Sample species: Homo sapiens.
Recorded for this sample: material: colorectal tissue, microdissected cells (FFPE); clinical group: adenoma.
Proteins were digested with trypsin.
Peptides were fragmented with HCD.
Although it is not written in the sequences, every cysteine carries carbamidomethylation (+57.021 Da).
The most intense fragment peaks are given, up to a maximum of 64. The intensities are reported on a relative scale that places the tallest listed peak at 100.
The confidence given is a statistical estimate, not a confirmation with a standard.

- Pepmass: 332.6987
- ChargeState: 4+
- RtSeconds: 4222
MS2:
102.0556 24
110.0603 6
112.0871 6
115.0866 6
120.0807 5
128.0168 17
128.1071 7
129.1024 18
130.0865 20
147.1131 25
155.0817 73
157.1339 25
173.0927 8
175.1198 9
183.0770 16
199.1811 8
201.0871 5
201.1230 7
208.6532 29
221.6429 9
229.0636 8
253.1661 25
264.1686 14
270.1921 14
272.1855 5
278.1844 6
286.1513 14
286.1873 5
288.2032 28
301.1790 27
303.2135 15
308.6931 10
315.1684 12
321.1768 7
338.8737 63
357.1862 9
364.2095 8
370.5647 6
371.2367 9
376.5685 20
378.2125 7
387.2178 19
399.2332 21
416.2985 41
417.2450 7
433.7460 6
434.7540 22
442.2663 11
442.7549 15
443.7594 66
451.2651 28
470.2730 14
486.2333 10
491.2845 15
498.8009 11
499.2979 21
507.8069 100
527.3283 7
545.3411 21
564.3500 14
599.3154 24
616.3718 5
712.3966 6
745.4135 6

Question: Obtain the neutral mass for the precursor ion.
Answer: 1326.766 Da = 4 × (m/z − 1.00728).

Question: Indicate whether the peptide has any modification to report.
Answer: No reportable modification.

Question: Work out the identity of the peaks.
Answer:
a1 102.0556
imm(R-NH3) 112.0871
y1-H2O 129.1024
y1-NH3 130.0865
y1 147.1131
a2 173.0927
b2-H2O 183.0770
b2 201.0871
y3++ 208.6532
y4-H2O++ 264.1686
internal-LR 270.1921
internal-RE 286.1513
y2-NH3 286.1873
y7+++ 301.1790
y2 303.2135
y5++ 308.6931
y8+++ 338.8737
internal-REA 357.1862
y6-H2O++ 364.2095
y9+++ 376.5685
internal-LRE 399.2332
y3 416.2985
y7-NH3++ 442.7549
y7++ 451.2651
internal-LREA 470.2730
internal-REAE 486.2333
y8-H2O++ 498.8009
y8-NH3++ 499.2979
y8++ 507.8069
y4-H2O 527.3283
y4 545.3411
y9++ 564.3500
b6 712.3966

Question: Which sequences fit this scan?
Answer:
1. EALLREAELRK, probability 99%

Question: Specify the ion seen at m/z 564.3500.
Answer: The peak at m/z 564.3500 is assigned to y9++, which represents the last 9 residues (LLREAELRK), charge 2+.

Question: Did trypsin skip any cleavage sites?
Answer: The enzyme failed to cut after R5 and R10, giving a count of 2.